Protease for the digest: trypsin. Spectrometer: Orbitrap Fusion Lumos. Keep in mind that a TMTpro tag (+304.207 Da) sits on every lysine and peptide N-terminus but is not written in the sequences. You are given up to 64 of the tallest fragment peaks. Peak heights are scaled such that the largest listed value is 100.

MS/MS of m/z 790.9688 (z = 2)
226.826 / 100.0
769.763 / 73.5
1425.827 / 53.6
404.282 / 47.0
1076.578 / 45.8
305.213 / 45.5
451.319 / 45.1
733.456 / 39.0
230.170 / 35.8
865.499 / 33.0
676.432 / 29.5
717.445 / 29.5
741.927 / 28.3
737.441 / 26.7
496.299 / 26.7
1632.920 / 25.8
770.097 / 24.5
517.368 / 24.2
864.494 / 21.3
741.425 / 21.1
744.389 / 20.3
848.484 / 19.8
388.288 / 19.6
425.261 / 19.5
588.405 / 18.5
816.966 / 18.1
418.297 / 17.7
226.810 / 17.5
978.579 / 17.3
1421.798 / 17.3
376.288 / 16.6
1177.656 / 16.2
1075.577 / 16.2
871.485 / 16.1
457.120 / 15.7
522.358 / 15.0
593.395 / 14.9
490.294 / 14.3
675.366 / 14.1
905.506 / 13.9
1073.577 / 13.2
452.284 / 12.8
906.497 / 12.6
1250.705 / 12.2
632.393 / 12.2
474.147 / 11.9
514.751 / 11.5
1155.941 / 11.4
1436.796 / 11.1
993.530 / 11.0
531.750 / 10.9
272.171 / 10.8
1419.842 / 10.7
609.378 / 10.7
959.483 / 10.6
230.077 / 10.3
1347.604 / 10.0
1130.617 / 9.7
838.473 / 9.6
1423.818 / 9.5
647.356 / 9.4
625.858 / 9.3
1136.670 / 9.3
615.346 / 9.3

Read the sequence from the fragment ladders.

Since the precursor at m/z 790.9688 has charge 2+, its neutral mass is 1579.923 Da.

y ladder (C-terminus first), start = water + proton (19.018):
y1 451.319: +432.301 = K(+304.21)
y3 676.432: +225.113 = possibly P + Q (order not shown)
y4 733.456: +57.024 = G
y5 864.494: +131.038 = M
y6 993.530: +129.036 = E
y8 1177.656: +184.126 = possibly A + L/I (order not shown)
Beyond the last y ion, up to the whole peptide (MH+): 403.27 = V with the terminal +304.21

From a start of one proton (1.007), the b ions read from the N-terminal end:
b1 404.282: +403.275 = V with the terminal +304.21
b2 517.368: +113.086 = L/I
b3 588.405: +71.037 = A
b4 717.445: +129.040 = E
b5 848.484: +131.039 = M
b6 905.506: +57.022 = G
b8 1130.617: +225.111 = possibly P + Q (order not shown)
Gap between the last b ion and the whole peptide (MH+, less water): 432.30 = K(+304.21)

These singly charged ions give only part of the sequence: VLAEMG(225.111 Da)K. L = Leu or Ile.

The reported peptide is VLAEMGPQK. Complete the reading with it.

The gap of 225.111 is PQ, calculated 225.111.
Peptide mass: 1579.925 Da (calculated).

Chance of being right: 99%
Matched peaks: y1 +K 451.319, y3 +PQ 676.432, y4 +G 733.456, y5 +M 864.494, y6 +E 993.530, y8 +LA 1177.656, b1 +V 404.282, b2 +L 517.368, b3 +A 588.405, b4 +E 717.445, b5 +M 848.484, b6 +G 905.506, b8 +PQ 1130.617, a1 376.288, tag ion 305.213